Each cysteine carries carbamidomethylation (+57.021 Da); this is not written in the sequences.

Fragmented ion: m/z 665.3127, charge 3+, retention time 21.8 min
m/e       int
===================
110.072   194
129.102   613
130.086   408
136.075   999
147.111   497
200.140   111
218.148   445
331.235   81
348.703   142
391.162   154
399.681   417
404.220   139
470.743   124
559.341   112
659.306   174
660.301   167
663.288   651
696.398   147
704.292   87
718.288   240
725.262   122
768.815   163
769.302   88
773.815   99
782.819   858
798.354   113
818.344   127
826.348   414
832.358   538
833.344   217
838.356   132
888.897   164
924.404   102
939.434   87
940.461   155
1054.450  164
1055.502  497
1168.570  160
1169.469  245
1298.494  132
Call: YRDNNYLDDEHEVIAK, probability 99%
Modified residues: none | Error: -0.7 ppm | Share of listed intensity explained: 83% | Bond coverage: 11 of 15 | Protein match: Spore coat protein E (cotE, P14016) | Position in protein: 91-106 | Order not fixed by the main ion series: Y1-N5
Annotation: 110.07 = imm H; 129.10 = y_1-H2O; 130.09 = y_1-NH3; 136.08 = imm Y; 147.11 = y_1; 200.14 = y_2-H2O; 218.15 = y_2; 331.24 = y_3; 348.70 = y_6^2; 404.22 = y_7-H2O^2; 470.74 = y_8^2; 559.34 = y_5; 659.31 = parent-H2O^3; 663.29 = b_5; 696.40 = y_6; 718.29 = b_11^2; 773.82 = b_12-H2O^2; 782.82 = b_12^2; 826.35 = b_6; 832.36 = b_13^2; 888.90 = b_14^2; 924.40 = b_15^2; 939.43 = b_7; 940.46 = y_8; 1054.45 = b_8; 1055.50 = y_9; 1168.57 = y_10; 1169.47 = b_9; 1298.49 = b_10

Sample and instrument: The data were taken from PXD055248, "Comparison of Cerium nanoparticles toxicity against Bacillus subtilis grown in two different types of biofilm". Sample species: Bacillus subtilis. Peptides were produced with trypsin as the protease. Acquisition was done on Q Exactive.